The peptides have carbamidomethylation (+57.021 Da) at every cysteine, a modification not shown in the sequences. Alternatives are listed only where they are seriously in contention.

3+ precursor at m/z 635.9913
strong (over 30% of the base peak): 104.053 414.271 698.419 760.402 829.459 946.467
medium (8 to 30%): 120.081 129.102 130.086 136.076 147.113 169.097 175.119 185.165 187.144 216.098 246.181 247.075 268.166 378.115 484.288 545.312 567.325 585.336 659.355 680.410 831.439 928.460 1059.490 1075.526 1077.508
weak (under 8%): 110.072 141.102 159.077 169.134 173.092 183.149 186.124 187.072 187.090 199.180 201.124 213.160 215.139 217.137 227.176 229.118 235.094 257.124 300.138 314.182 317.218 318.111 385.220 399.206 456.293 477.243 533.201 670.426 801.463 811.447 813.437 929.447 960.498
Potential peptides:
1. KGQAVTLMMDATNMPAVK (0.99)
PTMs: none
Molecular formula: C80H140N22O25S3
Monoisotopic mass: 1904.9522 Da
Intensity explained: 86%
Cleavages seen: 16 of 17
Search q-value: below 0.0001
Source protein: Squalene synthase (FDFT1, P37268)
Organism: Homo sapiens
Ion assignments: y_4 414.27; b_7 698.42; b_8 829.46; imm M 104.05; y_9 946.47; y_7 760.40; y_8 831.44; y_1-H2O 129.10; b_6 585.34; y_6 659.36; b_6-H2O 567.33; b_5 484.29; y_1 147.11; y_5 545.31; b_2-NH3 169.10; internal PAV 268.17; y_10 1077.51; internal MD 247.08; b_7-H2O 680.41; b_10 1075.53; y_1-NH3 130.09; y_2 246.18; internal TN 216.10; y_9-H2O 928.46; internal TL-CO 187.14; internal MMD 378.12; y_10-H2O 1059.49; internal TL 215.14; internal DA-CO 159.08; b_9 960.50; b_8-H2O 811.45; b_4 385.22; a_7 670.43; internal GQA 257.12; b_2 186.12; y_3 317.22; internal VT 201.12; y_9-NH3 929.45; a_8 801.46; internal MPA 300.14; b_3 314.18; internal MPAV 399.21; internal MDA 318.11; internal AT 173.09; a_5 456.29; internal DA 187.07

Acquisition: The sample: material: SDS-PAGE gel band of immunoprecipitate; treatment: immunoprecipitation with monoclonal antibody; extract: antibody pull-down, in-gel digest. Protein digestion was performed with trypsin. Fragmentation mode: HCD.